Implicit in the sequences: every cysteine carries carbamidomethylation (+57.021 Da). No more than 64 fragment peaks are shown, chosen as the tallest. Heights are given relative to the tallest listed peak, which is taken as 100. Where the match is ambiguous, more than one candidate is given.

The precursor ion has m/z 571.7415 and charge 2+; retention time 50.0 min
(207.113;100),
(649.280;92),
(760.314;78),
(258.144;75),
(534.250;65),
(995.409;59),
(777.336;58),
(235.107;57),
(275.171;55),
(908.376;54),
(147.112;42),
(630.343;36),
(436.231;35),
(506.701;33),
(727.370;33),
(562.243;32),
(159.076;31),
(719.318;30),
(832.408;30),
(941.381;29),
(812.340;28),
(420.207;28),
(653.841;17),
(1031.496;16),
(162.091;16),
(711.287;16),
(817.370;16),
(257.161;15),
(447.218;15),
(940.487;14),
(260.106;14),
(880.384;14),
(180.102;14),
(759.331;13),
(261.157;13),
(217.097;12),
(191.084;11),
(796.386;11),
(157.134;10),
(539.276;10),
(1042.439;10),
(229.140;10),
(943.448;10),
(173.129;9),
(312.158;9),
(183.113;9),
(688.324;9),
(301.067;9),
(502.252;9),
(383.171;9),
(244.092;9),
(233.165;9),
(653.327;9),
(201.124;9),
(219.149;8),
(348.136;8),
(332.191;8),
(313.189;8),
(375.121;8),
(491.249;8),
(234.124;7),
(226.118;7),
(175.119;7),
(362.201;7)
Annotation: 147.11 (y1 +K) | 275.17 (y2 +Q) | 447.22 (y4 +GD) | 534.25 (y5 +S) | 649.28 (y6 +D) | 777.34 (y7 +Q) | 908.38 (y8 +M) | 995.41 (y9 +S) | 235.11 (b2 +FS) | 257.16 (y2-H2O) | 258.14 (y2-NH3) | 759.33 (y7-H2O) | 760.31 (y7-NH3) | 217.10 (b2-H2O) | 348.14 (b3-H2O) | 207.11 (a2) | 244.09 (internal-QD) | 260.11 (internal-MQ)
Suggested sequence: FSMQDSGDQK (99%)
PTMs: none | Formula: C46H71N13O19S | Calculated mass: 1141.4710 Da | Cleavages seen: 8 of 9 | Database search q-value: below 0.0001 | Observed mass: 1141.468 Da | Residues whose order the peaks leave open: G7-D8

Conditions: Protease: trypsin. Tandem mass spectra were obtained by HCD.